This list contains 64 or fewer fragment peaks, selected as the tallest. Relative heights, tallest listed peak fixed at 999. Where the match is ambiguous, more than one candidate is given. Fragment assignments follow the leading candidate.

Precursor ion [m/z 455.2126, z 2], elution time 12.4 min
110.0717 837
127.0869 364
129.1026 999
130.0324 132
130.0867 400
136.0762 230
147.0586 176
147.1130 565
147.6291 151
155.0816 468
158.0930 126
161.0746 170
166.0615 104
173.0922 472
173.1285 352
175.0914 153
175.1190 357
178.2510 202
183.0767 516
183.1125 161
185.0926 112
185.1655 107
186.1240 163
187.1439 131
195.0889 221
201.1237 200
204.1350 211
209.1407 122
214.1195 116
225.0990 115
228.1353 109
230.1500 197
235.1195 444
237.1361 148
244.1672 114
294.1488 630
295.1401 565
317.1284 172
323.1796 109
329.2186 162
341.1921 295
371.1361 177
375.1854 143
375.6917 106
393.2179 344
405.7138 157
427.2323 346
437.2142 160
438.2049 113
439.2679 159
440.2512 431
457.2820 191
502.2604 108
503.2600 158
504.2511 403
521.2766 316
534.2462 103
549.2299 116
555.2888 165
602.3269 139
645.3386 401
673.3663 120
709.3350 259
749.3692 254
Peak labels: {"129.1026": "y1-H2O", "130.0867": "y1-NH3", "147.1130": "y1", "173.0922": "a2", "183.0767": "b2-H2O", "230.1500": "y2-CH4SO", "294.1488": "y2", "317.1284": "internal GMQ", "329.2186": "y3-CH4SO", "371.1361": "b4-H2O", "393.2179": "y3", "504.2511": "y4-NH3", "521.2766": "y4", "645.3386": "y6-CH4SO", "709.3350": "y6"}
Top candidate: EAGMQVM(ox)K
P(correct): 99%
Molecular formula: C36H64N10O13S2
Calculated mass: 908.4096 Da
Explained intensity: 37%
Bonds covered: 5 of 7
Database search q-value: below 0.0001
Residues whose order the peaks leave open: E1-A2, G3-M4

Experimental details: The origin of the sample is Moorella thermoacetica ATCC 39073. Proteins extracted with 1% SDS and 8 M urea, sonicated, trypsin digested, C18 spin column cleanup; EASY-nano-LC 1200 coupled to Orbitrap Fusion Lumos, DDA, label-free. Experimental condition: strain: ATCC 39073. The digest was prepared with trypsin. The spectra come from Orbitrap Fusion Lumos, and fragmentation was by HCD.